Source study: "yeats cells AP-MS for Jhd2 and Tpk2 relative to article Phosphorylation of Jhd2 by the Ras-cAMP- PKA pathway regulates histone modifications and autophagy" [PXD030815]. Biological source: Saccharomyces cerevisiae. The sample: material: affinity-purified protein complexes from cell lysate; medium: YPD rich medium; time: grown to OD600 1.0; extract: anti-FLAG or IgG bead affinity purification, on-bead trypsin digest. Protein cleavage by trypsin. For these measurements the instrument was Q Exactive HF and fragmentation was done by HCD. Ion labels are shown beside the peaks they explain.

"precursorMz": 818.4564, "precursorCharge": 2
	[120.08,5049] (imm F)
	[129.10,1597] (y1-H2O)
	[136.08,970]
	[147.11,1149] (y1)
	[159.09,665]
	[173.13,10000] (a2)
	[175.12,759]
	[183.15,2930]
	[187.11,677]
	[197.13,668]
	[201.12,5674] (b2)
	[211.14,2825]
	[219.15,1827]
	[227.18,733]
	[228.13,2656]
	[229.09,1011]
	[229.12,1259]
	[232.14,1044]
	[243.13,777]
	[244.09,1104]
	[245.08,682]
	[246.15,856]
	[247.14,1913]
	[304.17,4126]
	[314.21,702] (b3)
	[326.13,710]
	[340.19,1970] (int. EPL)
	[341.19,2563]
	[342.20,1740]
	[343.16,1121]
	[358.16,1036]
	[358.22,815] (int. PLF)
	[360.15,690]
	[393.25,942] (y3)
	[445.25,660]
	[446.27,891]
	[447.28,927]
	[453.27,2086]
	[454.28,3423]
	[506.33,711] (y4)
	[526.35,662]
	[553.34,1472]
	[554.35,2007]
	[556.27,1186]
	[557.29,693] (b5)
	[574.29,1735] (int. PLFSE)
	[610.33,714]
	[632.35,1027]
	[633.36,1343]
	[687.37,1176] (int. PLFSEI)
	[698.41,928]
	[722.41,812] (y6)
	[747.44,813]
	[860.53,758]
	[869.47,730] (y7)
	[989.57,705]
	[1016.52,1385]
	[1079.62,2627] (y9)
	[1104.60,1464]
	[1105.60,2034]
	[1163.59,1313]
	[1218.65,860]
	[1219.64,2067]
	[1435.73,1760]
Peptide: SLLNEPLFSEIFVK (99%)
Mods: none
Formula: C78H122N16O22
Calculated monoisotopic mass: 1634.8920 Da
Cleavages seen: 8 of 13
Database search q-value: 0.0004
Protein's organism: Saccharomyces cerevisiae
Observed mass: 1634.898 Da
Order not shown by the fragments: S1-L2, N4-E5, P6-L7, S9-E10, F12-V13